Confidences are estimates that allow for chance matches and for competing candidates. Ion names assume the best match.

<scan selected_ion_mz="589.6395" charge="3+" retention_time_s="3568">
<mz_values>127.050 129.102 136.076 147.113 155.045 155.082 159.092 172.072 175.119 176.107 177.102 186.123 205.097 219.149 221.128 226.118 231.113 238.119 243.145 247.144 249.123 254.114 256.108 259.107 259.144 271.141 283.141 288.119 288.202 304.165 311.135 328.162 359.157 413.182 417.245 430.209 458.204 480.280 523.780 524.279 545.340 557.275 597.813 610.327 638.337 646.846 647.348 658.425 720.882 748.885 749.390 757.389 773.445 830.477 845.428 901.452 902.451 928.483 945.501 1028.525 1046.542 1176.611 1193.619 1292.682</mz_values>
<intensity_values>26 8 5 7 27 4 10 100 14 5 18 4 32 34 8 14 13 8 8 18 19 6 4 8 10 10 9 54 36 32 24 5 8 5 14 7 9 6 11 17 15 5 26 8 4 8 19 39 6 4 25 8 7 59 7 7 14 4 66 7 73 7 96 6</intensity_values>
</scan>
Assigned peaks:
175.12: y1+
288.20: y2+
417.25: y3+
545.34: y4+
658.43: y5+
773.45: y6+
830.48: y7+
945.50: y8+
1046.54: y9+
523.78: y9++
1193.62: y10+
1292.68: y11+
646.85: y11++
748.89: y13++
172.07: b2+
271.14: b3+
328.16: b4+
928.48: y8-NH3+
1028.53: y9-H2O+
638.34: y11-NH3++
155.05: b2-NH3+
254.11: b3-NH3+
311.14: b4-NH3+
458.20: b5-NH3+
557.28: b6-NH3+
243.15: a3+
177.10: int GF-CO
205.10: int GF
219.15: int FV-CO
221.13: int FT-CO
231.11: int FT-H2O
247.14: int FV
249.12: int FT
304.17: int VGF
Ranking: {"GNVGFVFTN[+0.9840]GDLKEIR": 0.99}
Chemical formula: C79H123N21O25
Precursor error: -1.8 ppm
Intensity explained: 70%
Cleavages seen: 14 of 15
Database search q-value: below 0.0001
From protein: 60S acidic ribosomal protein P0 (SMACR_00356, A0A8S8ZQ76)
Location: 82-97
Organism: Sordaria macrospora

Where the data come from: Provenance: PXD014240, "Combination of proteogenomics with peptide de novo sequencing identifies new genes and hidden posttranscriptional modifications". Origin (species): Sordaria macrospora. The sample: strain: R19027 (wild type); genotype: wild type; genome: PRJNA391581; material: mycelium; time: 7 days; medium: BMM liquid medium; method: trypsin digestion, pH 8. Peptides were generated by digestion with trypsin.